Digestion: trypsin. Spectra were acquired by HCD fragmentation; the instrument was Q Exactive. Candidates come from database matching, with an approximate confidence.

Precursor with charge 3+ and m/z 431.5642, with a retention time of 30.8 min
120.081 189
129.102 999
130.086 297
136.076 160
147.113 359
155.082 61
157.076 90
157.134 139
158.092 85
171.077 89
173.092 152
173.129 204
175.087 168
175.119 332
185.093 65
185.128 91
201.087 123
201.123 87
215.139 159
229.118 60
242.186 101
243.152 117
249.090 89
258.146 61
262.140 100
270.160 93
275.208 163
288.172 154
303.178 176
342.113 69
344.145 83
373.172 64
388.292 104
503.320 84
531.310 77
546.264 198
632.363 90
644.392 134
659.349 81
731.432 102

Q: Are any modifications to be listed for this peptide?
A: Yep: oxidation on M5.

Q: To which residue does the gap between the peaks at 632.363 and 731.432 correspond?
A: The match is valine (V): gap 99.069, residue mass 99.068.

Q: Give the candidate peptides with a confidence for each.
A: IAETM(+15.99)VEDIKK
Assignment confidence: 99%

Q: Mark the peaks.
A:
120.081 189 unknown
129.102 999 y1-H2O
130.086 297 y1-NH3
136.076 160 unknown
147.113 359 y1
155.082 61 unknown
157.076 90 unknown
157.134 139 a2
158.092 85 unknown
171.077 89 unknown
173.092 152 unknown
173.129 204 unknown
175.087 168 unknown
175.119 332 unknown
185.093 65 unknown
185.128 91 b2
201.087 123 unknown
201.123 87 unknown
215.139 159 unknown
229.118 60 unknown
242.186 101 unknown
243.152 117 unknown
249.090 89 unknown
258.146 61 unknown
262.140 100 unknown
270.160 93 unknown
275.208 163 y2
288.172 154 unknown
303.178 176 unknown
342.113 69 unknown
344.145 83 internal-VED
373.172 64 unknown
388.292 104 y3
503.320 84 y4
531.310 77 unknown
546.264 198 y9-NH3 2+
632.363 90 y5
644.392 134 unknown
659.349 81 unknown
731.432 102 y6

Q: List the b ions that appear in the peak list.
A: b2.